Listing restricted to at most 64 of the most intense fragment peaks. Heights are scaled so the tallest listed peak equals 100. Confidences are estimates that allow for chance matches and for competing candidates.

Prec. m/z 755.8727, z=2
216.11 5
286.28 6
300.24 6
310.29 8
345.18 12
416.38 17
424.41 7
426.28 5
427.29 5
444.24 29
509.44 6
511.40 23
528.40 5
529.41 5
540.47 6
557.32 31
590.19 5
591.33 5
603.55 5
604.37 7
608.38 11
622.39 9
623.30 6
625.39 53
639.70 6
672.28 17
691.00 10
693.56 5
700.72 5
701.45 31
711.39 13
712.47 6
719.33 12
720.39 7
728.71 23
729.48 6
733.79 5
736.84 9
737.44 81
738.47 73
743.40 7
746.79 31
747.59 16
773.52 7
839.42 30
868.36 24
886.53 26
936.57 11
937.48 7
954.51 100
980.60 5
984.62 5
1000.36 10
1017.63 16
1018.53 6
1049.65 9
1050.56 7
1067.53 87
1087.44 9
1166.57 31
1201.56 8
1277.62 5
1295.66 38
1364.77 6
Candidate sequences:
1. SQEVIDTINSNYK (very strong, 99%)
PTMs: none | Elemental formula: C64H103N17O25 | Bonds covered: 11 of 12 | Residues whose order the peaks leave open: S1-Q2
Explained peaks: b2 (216.11); y2 (310.29); b3 (345.18); a4 (416.38); y3 (424.41); b4-H2O (426.28); b4-NH3 (427.29); b4 (444.24); y4 (511.40); a5 (529.41); b5 (557.32); y5-NH3 (608.38); y5 (625.39); b6 (672.28); p-H2O²⁺ (746.79); b7 (773.52); y7 (839.42); b8-H2O (868.36); b8 (886.53); y8 (954.51); y9-H2O (1049.65); y9 (1067.53); b10 (1087.44); y10 (1166.57); b11 (1201.56); y11-H2O (1277.62); y11 (1295.66); b12 (1364.77)

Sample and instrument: Sample species: Bacteroides thetaiotaomicron. Cells harvested in mid-exponential phase; soluble proteome by sonication, then SDS-PAGE with 10 gel slices and trypsin digestion; nano-UPLC C18 reversed-phase on LTQ-Orbitrap. Proteolysis: trypsin. Instrument used: LTQ Orbitrap Classic. Fragments were measured at unit resolution, so match them within 0.5 m/z.